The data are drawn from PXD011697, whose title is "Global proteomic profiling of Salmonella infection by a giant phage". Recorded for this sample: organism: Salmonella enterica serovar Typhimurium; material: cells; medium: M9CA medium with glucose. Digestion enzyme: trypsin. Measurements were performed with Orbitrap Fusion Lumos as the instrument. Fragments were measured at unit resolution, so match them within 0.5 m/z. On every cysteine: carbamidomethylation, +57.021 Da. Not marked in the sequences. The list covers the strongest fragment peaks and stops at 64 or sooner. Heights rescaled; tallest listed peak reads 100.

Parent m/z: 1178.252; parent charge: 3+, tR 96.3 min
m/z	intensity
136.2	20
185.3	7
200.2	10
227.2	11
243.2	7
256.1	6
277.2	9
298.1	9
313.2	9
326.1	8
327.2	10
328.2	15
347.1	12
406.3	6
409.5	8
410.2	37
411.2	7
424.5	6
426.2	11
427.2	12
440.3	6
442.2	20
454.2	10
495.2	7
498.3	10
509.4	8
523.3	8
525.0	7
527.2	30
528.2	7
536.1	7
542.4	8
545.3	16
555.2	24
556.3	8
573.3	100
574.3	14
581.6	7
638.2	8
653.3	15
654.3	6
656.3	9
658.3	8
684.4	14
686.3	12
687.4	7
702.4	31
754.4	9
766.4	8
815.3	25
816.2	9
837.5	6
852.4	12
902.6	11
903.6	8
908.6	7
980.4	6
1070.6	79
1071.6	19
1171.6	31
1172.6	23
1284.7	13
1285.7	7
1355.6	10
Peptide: MDYYIEPAEQTPEVQAQLAAITPASIEPESIK (prob. 0.90)
Modified residues: none
Calculated monoisotopic mass: 3531.7331 Da
Share of listed intensity explained: 56%
Bond coverage: 10 of 31
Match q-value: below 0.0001
Fragment annotation:
136.2	20	imm(Y)
185.3	7	none
200.2	10	none
227.2	11	none
243.2	7	y2-NH3
256.1	6	none
277.2	9	none
298.1	9	none
313.2	9	none
326.1	8	none
327.2	10	none
328.2	15	none
347.1	12	y3
406.3	6	none
409.5	8	none
410.2	37	b3
411.2	7	b3 M+1
424.5	6	none
426.2	11	none
427.2	12	none
440.3	6	none
442.2	20	none
454.2	10	none
495.2	7	none
498.3	10	none
509.4	8	none
523.3	8	none
525.0	7	none
527.2	30	none
528.2	7	none
536.1	7	none
542.4	8	none
545.3	16	none
555.2	24	b4-H2O or y5-H2O
556.3	8	none
573.3	100	y5
574.3	14	y5 M+1
581.6	7	none
638.2	8	none
653.3	15	none
654.3	6	none
656.3	9	none
658.3	8	none
684.4	14	y6-H2O
686.3	12	b5
687.4	7	b5 M+1
702.4	31	y6
754.4	9	none
766.4	8	none
815.3	25	b6
816.2	9	b6 M+1
837.5	6	none
852.4	12	none
902.6	11	y8
903.6	8	y8 M+1
908.6	7	none
980.4	6	none
1070.6	79	y10
1071.6	19	y10 M+1
1171.6	31	y11
1172.6	23	y11 M+1
1284.7	13	y12
1285.7	7	y12 M+1
1355.6	10	none